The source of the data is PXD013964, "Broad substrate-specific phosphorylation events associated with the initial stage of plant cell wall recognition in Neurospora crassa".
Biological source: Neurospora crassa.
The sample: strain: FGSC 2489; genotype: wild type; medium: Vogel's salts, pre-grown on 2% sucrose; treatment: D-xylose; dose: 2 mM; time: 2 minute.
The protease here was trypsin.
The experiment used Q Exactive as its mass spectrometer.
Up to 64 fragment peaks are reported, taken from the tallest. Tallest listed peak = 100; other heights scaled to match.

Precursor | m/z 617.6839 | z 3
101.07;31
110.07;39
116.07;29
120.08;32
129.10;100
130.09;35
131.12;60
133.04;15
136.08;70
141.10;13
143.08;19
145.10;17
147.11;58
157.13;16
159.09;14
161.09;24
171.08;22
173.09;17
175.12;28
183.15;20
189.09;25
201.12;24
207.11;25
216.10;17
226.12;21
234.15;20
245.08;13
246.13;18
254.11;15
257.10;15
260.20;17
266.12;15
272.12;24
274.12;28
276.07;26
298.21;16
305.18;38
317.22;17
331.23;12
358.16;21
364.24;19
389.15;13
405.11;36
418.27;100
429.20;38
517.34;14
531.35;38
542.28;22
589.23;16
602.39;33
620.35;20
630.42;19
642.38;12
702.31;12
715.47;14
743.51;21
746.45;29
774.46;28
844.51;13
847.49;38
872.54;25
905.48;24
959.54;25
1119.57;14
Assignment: LLHQQLDGVTSQISALK (99%)
Calculated monoisotopic mass: 1850.0262 Da
Precursor mass error: +2.0 ppm
Intensity explained: 37%
Bonds covered: 10 of 16
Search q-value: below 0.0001
Species: Neurospora crassa
Precursor neutral mass: 1850.030 Da
Stretches of unproven order: L1-H3, L6-G8, S11-Q12
Fragment annotation:
101.07	immonium Q
110.07	immonium H
129.10	y1-H2O+
130.09	y1-NH3+
147.11	y1+
201.12	y4-NH3++
260.20	y2+
272.12	int(DGV)
331.23	y3+
364.24	b3+
418.27	y4+
531.35	y5+
620.35	b5+
642.38	y6-NH3+
746.45	y7+
847.49	y8+
905.48	b8+